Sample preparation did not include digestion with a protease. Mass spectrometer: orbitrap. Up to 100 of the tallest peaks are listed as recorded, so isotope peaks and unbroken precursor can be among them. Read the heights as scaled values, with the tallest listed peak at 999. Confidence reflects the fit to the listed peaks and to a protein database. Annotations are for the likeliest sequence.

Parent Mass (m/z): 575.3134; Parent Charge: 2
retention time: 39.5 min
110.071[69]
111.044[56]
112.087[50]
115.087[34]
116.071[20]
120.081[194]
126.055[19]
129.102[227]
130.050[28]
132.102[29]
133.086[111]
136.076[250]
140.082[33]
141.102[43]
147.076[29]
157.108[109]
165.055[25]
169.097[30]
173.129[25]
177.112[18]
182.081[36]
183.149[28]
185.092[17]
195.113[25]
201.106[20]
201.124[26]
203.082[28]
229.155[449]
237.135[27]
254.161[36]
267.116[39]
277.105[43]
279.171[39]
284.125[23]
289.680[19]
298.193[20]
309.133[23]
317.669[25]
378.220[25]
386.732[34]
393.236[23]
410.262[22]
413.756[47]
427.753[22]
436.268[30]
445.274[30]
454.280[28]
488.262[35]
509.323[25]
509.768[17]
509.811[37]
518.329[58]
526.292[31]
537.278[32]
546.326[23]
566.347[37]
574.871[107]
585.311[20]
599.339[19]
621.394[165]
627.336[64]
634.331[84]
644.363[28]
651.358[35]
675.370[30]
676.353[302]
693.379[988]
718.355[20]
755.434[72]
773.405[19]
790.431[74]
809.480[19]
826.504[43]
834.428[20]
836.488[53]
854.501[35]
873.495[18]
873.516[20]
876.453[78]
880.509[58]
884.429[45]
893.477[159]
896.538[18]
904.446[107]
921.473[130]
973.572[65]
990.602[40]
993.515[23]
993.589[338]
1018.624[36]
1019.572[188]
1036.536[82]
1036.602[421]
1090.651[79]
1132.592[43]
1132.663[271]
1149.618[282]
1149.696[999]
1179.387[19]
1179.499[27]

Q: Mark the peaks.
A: b6 at 693.379 | y2 at 229.155 | b6-NH3 at 676.353 | precursor at 1149.618 | a8 at 893.477 | b8 at 921.473 | b8-NH3 at 904.446 | int PRPADP at 634.331 | b7 at 790.431 | Imm-R-NH3 at 112.087 | b2 at 254.161 | y9-H2O^2 at 488.262 | int PRPAD at 537.278 | b6-H2O at 675.370 | y1 at 132.102 | b2-NH3 at 237.135 | b3-NH3 at 393.236 | int PAD at 284.125 | y9 at 993.515 | b3 at 410.262 | b5^2 at 289.680 | b7-NH3 at 773.405 | b9^2 at 509.768

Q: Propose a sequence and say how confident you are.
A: RPRPADPMPL (prob. 0.99)

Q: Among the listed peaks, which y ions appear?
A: y1, y2 and y9.

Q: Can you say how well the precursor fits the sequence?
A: The calculated m/z is 575.3135, so the error is -0.2 ppm.